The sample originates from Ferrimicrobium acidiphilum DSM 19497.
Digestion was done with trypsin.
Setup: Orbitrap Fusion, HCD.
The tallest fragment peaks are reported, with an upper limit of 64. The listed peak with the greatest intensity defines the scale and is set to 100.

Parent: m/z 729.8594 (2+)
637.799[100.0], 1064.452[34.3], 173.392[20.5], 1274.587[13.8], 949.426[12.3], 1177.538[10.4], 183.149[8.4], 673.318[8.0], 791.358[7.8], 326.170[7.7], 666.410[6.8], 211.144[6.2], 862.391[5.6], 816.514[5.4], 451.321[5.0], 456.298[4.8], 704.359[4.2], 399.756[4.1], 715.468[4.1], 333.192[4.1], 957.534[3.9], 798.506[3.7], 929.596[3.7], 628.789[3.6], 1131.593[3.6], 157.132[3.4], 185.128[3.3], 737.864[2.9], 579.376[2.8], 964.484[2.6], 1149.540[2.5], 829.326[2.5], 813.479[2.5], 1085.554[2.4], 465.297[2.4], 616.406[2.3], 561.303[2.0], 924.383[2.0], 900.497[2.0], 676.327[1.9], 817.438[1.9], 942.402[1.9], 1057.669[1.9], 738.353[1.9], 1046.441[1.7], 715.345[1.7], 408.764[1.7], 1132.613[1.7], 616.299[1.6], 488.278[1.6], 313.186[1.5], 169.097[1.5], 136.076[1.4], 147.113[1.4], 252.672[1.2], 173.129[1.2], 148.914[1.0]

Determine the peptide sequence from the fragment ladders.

Precursor m/z 729.8594, charge 2+, neutral mass 1457.704 Da.

y series, C-terminal residue first, counted from water plus a proton (19.018):
y1 147.113: +128.095 = K
y2 333.192: +186.079 = W
y4 561.303: +228.111 = a gap (could be D + L/I, or E + V, or M + P, in either order)
y5 676.327: +115.024 = D
y6 791.358: +115.031 = tentatively D
y7 862.391: +71.033 = A
y8 949.426: +87.035 = S
y9 1064.452: +115.026 = D
y10 1177.538: +113.086 = L/I
y11 1274.587: +97.049 = P
The whole peptide (MH+) lies 184.12 above the last y ion, matching a gap (could be A + L/I, in either order)

These steps get as far as (184.12 Da)PLDSA(115.031 Da)D(228.111 Da)WK, leaving the gaps open. Leu and Ile weigh the same, so both are written L.

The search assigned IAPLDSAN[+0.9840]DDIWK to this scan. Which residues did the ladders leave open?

- IA: calculated 184.121, observed 184.12
- N[+0.9840]: calculated 115.027, observed 115.031
- DI: calculated 228.111, observed 228.111
Whole peptide: calculated 1457.704 Da, measured 1457.704.

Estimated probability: 99%
Fragment assignments: y1 (147.113); a2 (157.132); internal-AP (169.097); internal-PL-CO (183.149); b2 (185.128); internal-PL (211.144); internal-PLD (326.170); y2 (333.192); y4 (561.303); y11-H2O 2+ (628.789); y11 2+ (637.799); y12 2+ (673.318); y5 (676.327); y6 (791.358); y7 (862.391); y8 (949.426); y9-H2O (1046.441); y9 (1064.452); y10 (1177.538); y11 (1274.587)